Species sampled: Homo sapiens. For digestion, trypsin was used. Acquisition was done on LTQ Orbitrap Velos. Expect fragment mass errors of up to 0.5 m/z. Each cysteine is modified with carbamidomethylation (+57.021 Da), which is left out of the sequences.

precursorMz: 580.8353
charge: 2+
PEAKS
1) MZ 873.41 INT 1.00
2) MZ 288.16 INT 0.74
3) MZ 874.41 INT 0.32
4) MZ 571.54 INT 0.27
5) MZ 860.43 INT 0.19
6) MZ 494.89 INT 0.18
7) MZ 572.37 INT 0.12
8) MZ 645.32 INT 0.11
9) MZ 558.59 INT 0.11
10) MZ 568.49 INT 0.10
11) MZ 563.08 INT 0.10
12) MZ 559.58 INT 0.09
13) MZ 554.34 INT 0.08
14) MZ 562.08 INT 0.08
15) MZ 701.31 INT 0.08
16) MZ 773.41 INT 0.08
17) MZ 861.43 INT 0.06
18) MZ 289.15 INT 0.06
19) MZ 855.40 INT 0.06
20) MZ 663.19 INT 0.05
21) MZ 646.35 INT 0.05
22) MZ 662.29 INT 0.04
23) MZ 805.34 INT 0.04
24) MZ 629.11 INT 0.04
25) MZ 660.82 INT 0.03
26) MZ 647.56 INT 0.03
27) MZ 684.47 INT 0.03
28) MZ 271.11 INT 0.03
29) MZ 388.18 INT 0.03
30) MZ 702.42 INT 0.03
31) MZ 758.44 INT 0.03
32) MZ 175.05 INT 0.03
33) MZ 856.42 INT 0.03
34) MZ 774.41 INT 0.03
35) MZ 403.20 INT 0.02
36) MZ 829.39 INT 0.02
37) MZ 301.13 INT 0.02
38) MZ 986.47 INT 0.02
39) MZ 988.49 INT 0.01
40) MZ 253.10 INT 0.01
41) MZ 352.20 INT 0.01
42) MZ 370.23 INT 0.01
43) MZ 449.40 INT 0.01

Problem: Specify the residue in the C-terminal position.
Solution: It is arginine (R).

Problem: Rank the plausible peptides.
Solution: TAKSKIEDIR
Match probability: 99%

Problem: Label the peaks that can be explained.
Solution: 175.05 y1+, 271.11 y2-NH3+, 288.16 y2+, 301.13 b3+, 370.23 b4-H2O+, 388.18 b4+, 403.20 y3+, 494.89 y8++, 571.54 precursor-H2O++, 645.32 y5+, 646.35 y5+ iso1, 758.44 b7+, 773.41 y6+, 774.41 y6+ iso1, 855.40 b8-H2O+, 860.43 y7+, 861.43 y7+ iso1, 873.41 b8+, 874.41 b8+ iso1, 986.47 b9+, 988.49 y8+

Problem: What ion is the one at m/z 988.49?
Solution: m/z 988.49 is y8+: the last 8 residues (KSKIEDIR), charge 1+.

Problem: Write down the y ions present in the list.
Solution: y1, y2, y3, y5, y6, y7 and y8.

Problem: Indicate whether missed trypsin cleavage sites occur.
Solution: missed=2; after K3 and K5.

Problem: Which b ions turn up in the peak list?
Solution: b3, b4, b7, b8 and b9.